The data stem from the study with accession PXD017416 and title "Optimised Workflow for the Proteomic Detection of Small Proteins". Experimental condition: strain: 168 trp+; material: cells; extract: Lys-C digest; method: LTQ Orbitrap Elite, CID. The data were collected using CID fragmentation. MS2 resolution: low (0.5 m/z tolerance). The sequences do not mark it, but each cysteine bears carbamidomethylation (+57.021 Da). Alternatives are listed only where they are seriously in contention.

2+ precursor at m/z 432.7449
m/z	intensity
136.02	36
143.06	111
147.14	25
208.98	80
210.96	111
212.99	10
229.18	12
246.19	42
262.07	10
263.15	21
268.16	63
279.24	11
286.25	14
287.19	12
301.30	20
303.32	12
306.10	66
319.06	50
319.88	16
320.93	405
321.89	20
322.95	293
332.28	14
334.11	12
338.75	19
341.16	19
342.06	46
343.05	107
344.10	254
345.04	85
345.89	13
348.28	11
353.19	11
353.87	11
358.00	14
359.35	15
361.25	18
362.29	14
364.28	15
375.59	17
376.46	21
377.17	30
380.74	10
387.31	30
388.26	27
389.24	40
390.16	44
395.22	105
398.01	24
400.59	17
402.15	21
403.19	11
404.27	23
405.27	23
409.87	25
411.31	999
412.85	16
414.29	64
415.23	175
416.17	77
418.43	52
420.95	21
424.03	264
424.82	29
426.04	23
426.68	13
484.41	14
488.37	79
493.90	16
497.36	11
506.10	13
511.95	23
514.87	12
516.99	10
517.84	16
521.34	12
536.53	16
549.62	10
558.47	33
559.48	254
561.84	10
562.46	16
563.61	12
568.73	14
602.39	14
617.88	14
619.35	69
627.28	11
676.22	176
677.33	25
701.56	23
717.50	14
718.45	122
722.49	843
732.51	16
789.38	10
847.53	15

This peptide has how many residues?
7 residues in total.

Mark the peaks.
b1 143.06; y1 147.14; y2 246.19; b2 306.10; b3 377.17; p-H2O++ 424.03; y4 488.37; y5 559.48; b5 619.35; b6 718.45; y6 722.49

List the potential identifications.
1. [+43.0058]-VYAELVK [probable, 90%]

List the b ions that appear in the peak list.
b1, b2, b3, b5 and b6.

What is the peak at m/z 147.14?
m/z 147.14 is labelled y1, which refers to the last residue (K), charge 1+.

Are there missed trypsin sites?
The peptide contains none.

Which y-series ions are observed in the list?
y1, y2, y4, y5 and y6.